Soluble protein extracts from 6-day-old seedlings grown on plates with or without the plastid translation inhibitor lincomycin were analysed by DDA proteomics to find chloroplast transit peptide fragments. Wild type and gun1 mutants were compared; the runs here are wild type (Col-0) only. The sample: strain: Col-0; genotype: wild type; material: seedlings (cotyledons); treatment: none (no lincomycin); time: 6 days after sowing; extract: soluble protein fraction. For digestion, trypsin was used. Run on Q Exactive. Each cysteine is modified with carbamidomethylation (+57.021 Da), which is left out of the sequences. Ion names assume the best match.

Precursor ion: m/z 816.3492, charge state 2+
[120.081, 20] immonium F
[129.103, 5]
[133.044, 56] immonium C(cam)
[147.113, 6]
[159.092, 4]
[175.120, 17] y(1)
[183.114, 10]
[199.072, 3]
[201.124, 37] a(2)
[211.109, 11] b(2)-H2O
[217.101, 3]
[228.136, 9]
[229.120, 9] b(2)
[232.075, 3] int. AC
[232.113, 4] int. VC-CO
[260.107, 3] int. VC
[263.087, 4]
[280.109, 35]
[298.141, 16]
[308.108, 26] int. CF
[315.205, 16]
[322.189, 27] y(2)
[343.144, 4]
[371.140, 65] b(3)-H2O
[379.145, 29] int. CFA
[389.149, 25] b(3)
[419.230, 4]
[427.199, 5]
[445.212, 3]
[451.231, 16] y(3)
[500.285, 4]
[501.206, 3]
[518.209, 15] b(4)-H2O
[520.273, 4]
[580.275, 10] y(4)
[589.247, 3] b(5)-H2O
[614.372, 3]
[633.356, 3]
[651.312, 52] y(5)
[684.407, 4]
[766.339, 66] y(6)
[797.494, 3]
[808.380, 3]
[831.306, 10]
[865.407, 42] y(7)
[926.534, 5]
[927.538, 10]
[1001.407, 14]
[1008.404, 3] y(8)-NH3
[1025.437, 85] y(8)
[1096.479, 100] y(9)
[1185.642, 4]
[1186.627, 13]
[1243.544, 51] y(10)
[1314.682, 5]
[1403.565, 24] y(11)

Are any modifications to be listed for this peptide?
Modifications to report: none.

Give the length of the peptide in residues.
Length: 13 residues.

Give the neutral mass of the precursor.
Multiplying (m/z − 1.00728) by 2 gives a neutral mass of 1630.684 Da.

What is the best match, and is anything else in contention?
EVCFACVDAEEFR
Confidence: almost certain, 99%

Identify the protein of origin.
Clathrin heavy chain 1 (CHC1, Q0WNJ6), residues 1269 to 1281 (shared; other genes: 3).

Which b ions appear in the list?
b2 and b3.

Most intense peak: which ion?
The peak at m/z 1096.479 is the ion y(9), which here means the last 9 residues (ACVDAEEFR), charge 1+.

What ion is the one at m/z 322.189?
The peak at m/z 322.189 comes from y(2), that is, the last 2 residues (FR), charge 1+.